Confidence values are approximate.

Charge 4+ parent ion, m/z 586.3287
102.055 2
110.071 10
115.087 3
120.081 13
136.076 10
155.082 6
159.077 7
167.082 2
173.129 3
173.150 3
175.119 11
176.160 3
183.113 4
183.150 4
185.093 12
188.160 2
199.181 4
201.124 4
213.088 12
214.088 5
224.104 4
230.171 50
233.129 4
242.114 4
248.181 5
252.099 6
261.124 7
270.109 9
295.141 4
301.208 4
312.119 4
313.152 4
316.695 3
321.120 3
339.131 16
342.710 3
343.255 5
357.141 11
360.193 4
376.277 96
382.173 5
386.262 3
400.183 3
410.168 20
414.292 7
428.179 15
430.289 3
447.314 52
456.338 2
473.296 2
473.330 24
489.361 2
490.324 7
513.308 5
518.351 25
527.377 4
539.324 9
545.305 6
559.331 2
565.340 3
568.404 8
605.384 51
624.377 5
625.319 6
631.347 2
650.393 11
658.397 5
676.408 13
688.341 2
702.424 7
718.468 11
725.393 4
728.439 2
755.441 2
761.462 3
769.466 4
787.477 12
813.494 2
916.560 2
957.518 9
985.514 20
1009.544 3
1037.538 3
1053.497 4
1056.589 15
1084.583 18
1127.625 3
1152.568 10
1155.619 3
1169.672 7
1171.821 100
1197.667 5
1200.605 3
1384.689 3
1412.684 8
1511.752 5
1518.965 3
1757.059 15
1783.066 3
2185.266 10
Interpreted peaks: 376.277 is y1+, 447.314 is y2+, 518.351 is y3+, 605.384 is y4+, 718.468 is y5+, 213.088 is b2+, 270.109 is b3+, 357.141 is b4+, 428.179 is b5+, 1053.497 is b11+, 1152.568 is b12+, 625.319 is b13++, 1412.684 is b14+, 1511.752 is b15+, 430.289 is y2-NH3+, 252.099 is b3-H2O+, 339.131 is b4-H2O+, 410.168 is b5-H2O+, 185.093 is a2+, 242.114 is a3+, 400.183 is a5+, 1384.689 is a14+, 155.082 is int. PG, 159.077 is int. SA, 173.129 is int. SL-CO, 183.113 is int. SL-H2O, 201.124 is int. SL, 233.129 is int. PY-CO, 261.124 is int. PY, 313.152 is int. PGSA, 360.193 is int. VPY, 136.076 is imm Y, 230.171 is tag ion, 214.088 is b2+ iso1
Putative peptide: DPGSAPSLGDRVPYVIISAAK[TMT6plex] (very high)
Mods: a TMT 6/10/11-plex tag on K21; Molecular formula: C102[13C]4H173N26[15N]O32; Calculated monoisotopic mass: 2341.2845 Da; Precursor mass error: +0.5 ppm; Explained intensity: 51%; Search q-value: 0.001; From protein: DNA polymerase delta catalytic subunit (POLD1, P28340); Organism: Homo sapiens; Observed mass: 2341.286 Da; Order not shown by the fragments: D1-P2, P6-R11

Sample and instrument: Sample: Homo sapiens. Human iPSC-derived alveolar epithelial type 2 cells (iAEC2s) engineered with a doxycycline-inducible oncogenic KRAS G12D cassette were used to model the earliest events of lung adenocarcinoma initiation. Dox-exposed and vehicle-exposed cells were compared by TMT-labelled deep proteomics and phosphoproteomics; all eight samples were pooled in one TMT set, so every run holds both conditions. Conditions of this sample: strain: iPSC line with NKX2-1 GFP and SFTPC tdTomato reporters; material: iPSC-derived alveolar epithelial type 2 cells; genotype: doxycycline-inducible KRAS G12D in AAVS1; extract: whole proteome; tmt mix: doxycycline vs vehicle. Proteins were digested with trypsin. MS instrument: Q Exactive HF-X. The software merged each recognised isotope cluster into one peak at charge 1.